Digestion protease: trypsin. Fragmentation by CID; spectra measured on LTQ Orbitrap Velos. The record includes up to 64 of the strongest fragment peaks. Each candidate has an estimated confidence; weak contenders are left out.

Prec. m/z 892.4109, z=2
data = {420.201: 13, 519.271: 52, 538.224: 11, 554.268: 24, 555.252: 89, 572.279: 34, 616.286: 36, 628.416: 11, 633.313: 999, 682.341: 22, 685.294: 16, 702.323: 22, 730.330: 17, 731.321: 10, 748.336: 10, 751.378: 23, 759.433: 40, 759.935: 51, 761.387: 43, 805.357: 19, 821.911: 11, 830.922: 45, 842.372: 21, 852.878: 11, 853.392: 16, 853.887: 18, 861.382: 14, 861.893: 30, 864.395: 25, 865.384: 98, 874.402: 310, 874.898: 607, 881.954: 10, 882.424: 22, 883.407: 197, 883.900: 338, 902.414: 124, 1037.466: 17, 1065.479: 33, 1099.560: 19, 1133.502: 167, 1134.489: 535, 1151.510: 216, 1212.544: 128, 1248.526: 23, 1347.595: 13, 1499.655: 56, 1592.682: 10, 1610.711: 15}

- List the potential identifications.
  QRGTQ[+0.9840]FYPGDNVGMGR
Posterior probability: 95%
Could also be: none

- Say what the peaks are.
  420.20: y4, 519.27: y5, 554.27: b5-H2O, 555.25: b5-NH3, 572.28: b5, 616.29: y6-NH3, 633.31: y6, 702.32: b6-NH3, 730.33: y7-H2O, 731.32: y7-NH3, 748.34: y7, 805.36: y8, 864.40: b7-H2O, 865.38: b7-NH3, 883.41: prec-H2O²⁺, 883.90: prec-NH3²⁺, 902.41: y9, 1065.48: y10, 1133.50: b10-H2O, 1134.49: b10-NH3, 1151.51: b10, 1212.54: y11, 1248.53: b11-NH3, 1347.60: b12-NH3, 1499.66: y14, 1592.68: b15-NH3

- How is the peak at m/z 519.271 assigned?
  Ion: y5. m/z: 519.271. Corresponds to the last 5 residues (VGMGR), charge 1+.

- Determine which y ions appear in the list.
  y4, y5, y6, y7, y8, y9, y10, y11 and y14.

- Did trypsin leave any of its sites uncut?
  1 skipped, after R2.